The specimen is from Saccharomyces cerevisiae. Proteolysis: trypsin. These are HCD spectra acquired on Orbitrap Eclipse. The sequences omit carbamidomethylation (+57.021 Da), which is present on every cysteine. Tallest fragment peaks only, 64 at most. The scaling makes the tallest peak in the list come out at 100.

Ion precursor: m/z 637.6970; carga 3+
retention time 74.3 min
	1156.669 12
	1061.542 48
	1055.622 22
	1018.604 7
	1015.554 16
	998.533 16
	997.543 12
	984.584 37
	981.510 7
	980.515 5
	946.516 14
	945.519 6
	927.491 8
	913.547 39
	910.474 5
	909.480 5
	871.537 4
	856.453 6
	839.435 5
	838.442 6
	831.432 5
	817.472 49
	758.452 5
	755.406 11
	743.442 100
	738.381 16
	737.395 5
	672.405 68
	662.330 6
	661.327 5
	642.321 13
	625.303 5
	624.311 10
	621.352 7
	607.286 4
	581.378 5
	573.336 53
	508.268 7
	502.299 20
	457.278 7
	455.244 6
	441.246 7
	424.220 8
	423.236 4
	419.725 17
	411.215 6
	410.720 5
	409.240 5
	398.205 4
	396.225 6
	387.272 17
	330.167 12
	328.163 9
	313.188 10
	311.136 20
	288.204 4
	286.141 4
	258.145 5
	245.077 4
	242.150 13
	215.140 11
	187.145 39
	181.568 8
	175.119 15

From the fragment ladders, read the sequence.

The precursor appears at m/z 637.6970 with charge 3+; its neutral mass is 1910.069 Da.

With water plus a proton (19.018) as the starting point, the y ladder from the C-terminus reads:
y1 175.119: +156.101 = R
y2 288.204: +113.085 = L/I
y3 387.272: +99.068 = V
y4 502.299: +115.027 = D
y5 573.336: +71.037 = A
y6 672.405: +99.069 = V
y7 743.442: +71.037 = A
y 913.547: +170.105 = possibly A + V, or G + L/I (order not shown)
y 984.584: +71.037 = A
y 1055.622: +71.038 = A
y 1156.669: +101.047 = T
From the last y ion up to MH+: 754.41 = a gap that this step does not resolve

The b ions, taken from the N-terminus, build up from a proton (1.007):
b 328.163: +327.156 = a gap that this step does not resolve
b 441.246: +113.083 = L/I
b 642.321: +201.075 = possibly N + S (order not shown)
b 755.406: +113.085 = L/I
b 856.453: +101.047 = T
b 927.491: +71.038 = A
b 998.533: +71.042 = A

That gives (327.156 Da)L(201.075 Da)LTAA(170.105 Da)AVADVLR; these steps do not settle the rest. L is written for L/I.

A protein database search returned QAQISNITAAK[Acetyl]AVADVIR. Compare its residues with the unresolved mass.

The gap of 327.156 is QAQ, calculated 327.154.
The gap of 201.075 is SN, calculated 201.075.
The gap of 170.105 is K[Acetyl], calculated 170.106.
Peptide mass: 1910.059 Da (calculated).

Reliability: 99%
Identified fragments:
- y1, 175.119
- y2, 288.204
- y3, 387.272
- y4, 502.299
- y5, 573.336
- y6, 672.405
- y7, 743.442
- y8, 913.547
- y8++, 457.278
- y9, 984.584
- y10, 1055.622
- y11, 1156.669
- b3, 328.163
- b4, 441.246
- b6, 642.321
- b7, 755.406
- b8, 856.453
- b9, 927.491
- b10, 998.533
- b3-NH3, 311.136
- b4-H2O, 423.236
- b4-NH3, 424.220
- b6-H2O, 624.311
- b7-H2O, 737.395
- b7-NH3, 738.381
- b8-H2O, 838.442
- b9-H2O, 909.480
- b10-H2O, 980.515
- b10-NH3, 981.510
- int IT-CO, 187.145
- int IT, 215.140
- int QI, 242.150
- int VAD, 286.141
- int AQI, 313.188